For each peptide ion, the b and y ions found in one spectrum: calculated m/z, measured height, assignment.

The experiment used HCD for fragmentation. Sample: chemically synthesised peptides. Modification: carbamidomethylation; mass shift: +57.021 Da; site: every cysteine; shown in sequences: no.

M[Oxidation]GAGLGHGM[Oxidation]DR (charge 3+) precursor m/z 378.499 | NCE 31
175.119 , 38.3 "y1"
205.064 , 23.1 "b2"
219.094 , 0.6 "y3²⁺"
247.605 , 1.0 "y4²⁺"
276.101 , 7.9 "b3"
290.146 , 8.4 "y2"
316.134 , 46.3 "y5²⁺"
320.647 , 1.3 "b7²⁺"
333.123 , 1.6 "b4"
344.645 , 100.0 "y6²⁺"
349.158 , 0.6 "b8²⁺"
401.187 , 20.0 "y7²⁺"
429.698 , 59.0 "y8²⁺"
437.181 , 6.1 "y3"
446.207 , 0.5 "b5"
465.217 , 25.8 "y9²⁺"
480.189 , 0.3 "b10²⁺"
493.727 , 35.4 "y10²⁺"
494.203 , 84.3 "y4"
503.228 , 3.0 "b6"
631.262 , 10.3 "y5"
640.287 , 0.2 "b7"
688.283 , 21.6 "y6"
697.309 , 0.1 "b8"
801.367 , 1.2 "y7"
858.389 , 1.3 "y8"

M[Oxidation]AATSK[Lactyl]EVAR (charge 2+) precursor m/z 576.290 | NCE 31
175.119 , 44.0 "y1"
219.080 , 91.7 "b2"
246.156 , 16.7 "y2"
290.117 , 50.0 "b3"
337.695 , 0.5 "y5²⁺"
345.224 , 12.3 "y3"
381.211 , 7.2 "y6²⁺"
391.165 , 8.9 "b4"
431.735 , 3.2 "y7²⁺"
467.254 , 3.4 "y8²⁺"
474.267 , 23.5 "y4"
478.197 , 1.4 "b5"
502.772 , 0.5 "y9²⁺"
674.383 , 25.6 "y5"
761.415 , 63.4 "y6"
862.463 , 100.0 "y7"
906.424 , 0.3 "b8"
933.500 , 89.4 "y8"
977.461 , 1.0 "b9"
1004.537 , 21.2 "y9"

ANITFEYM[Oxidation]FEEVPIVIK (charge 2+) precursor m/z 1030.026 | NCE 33
147.113 , 20.5 "y1"
186.087 , 58.3 "b2"
260.197 , 17.8 "y2"
299.171 , 16.6 "b3"
359.265 , 20.4 "y3"
400.219 , 14.0 "b4"
569.402 , 100.0 "y5"
668.471 , 14.8 "y6"
676.330 , 6.9 "b6"
797.513 , 6.8 "y7"
926.556 , 8.0 "y8"
1073.624 , 17.3 "y9"
1220.660 , 9.2 "y10"
1383.723 , 8.7 "y11"
1512.766 , 3.5 "y12"
1659.834 , 9.1 "y13"

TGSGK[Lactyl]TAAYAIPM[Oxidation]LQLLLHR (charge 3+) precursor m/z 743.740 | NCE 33
159.076 , 17.7 "b2"
175.119 , 52.1 "y1"
312.178 , 18.2 "y2"
425.262 , 24.6 "y3"
455.219 , 4.7 "b9²⁺"
503.246 , 4.7 "b5"
520.308 , 6.1 "y8²⁺"
538.346 , 23.4 "y4"
547.280 , 4.6 "b11²⁺"
568.834 , 83.4 "y9²⁺"
604.294 , 4.1 "b6"
625.376 , 7.8 "y10²⁺"
651.430 , 21.5 "y5"
675.331 , 9.4 "b7"
746.368 , 11.9 "b8"
779.489 , 29.1 "y6"
892.573 , 37.3 "y7"
909.431 , 15.0 "b9"
980.468 , 19.7 "b10"
1039.608 , 5.8 "y8"
1136.661 , 100.0 "y9"
1320.782 , 4.0 "y11"

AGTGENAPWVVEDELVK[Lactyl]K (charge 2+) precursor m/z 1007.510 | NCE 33
129.066 , 4.6 "b2"
147.113 , 15.3 "y1"
230.114 , 7.8 "b3"
287.135 , 6.8 "b4"
347.229 , 85.6 "y2"
446.297 , 25.6 "y3"
530.221 , 10.8 "b6"
559.381 , 14.4 "y4"
601.258 , 35.5 "b7"
688.424 , 19.2 "y5"
698.310 , 8.0 "b8"
803.451 , 17.7 "y6"
932.494 , 29.0 "y7"
1031.562 , 46.5 "y8"
1130.630 , 27.1 "y9"
1316.710 , 11.0 "y10"
1413.762 , 100.0 "y11"
1484.800 , 9.2 "y12"

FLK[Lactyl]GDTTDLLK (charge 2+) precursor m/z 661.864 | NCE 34
147.113 , 30.4 "y1"
260.197 , 17.9 "y2"
261.160 , 13.5 "b2"
373.281 , 15.5 "y3"
461.276 , 25.0 "b3"
488.308 , 6.1 "y4"
531.787 , 25.4 "y9²⁺"
690.403 , 21.5 "y6"
805.430 , 16.7 "y7"
862.452 , 100.0 "y8"
1062.568 , 85.9 "y9"